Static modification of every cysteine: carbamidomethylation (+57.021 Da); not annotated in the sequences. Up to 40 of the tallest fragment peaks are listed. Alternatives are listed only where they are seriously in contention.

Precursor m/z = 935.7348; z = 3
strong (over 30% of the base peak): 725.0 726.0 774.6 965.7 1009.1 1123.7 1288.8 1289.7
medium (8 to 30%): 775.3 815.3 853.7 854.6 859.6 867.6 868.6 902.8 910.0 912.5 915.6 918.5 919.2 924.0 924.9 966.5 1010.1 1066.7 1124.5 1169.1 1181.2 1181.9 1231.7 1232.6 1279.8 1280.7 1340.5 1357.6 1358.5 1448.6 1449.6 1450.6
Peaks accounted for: y12 at 1448.6 | y12++ at 725.0 | y13++ at 774.6 | y14++ at 867.6 | y16++ at 965.7 | y17++ at 1009.1 | y18++ at 1066.7 | y19++ at 1123.7 | y20++ at 1181.2 | y21++ at 1231.7 | y22++ at 1288.8 | b12 at 1357.6 | b21++ at 1181.9 | b12 iso1 at 1358.5 | y12 iso1 at 1449.6
Assignment: TQNTDNDSPVWVPDSEATLCMHCK (90%)
PTMs: only the fixed ones
Molecular formula: C115H177N33O43S3
Cleavages seen: 11 of 23
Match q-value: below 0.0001
Precursor neutral mass: 2804.183 Da
Residues the ladder does not order: T1-Q2, P9-V10, P13-M21, H22-K24

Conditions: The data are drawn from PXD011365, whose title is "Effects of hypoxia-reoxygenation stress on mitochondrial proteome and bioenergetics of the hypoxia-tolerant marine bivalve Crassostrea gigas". The sample under study is from Magallana gigas. Sample details: material: gill mitochondria; extract: phosphoprotein-enriched mitochondrial proteins. Digestion of the proteins employed trypsin. Fragments were measured at unit resolution, so match them within 0.5 m/z.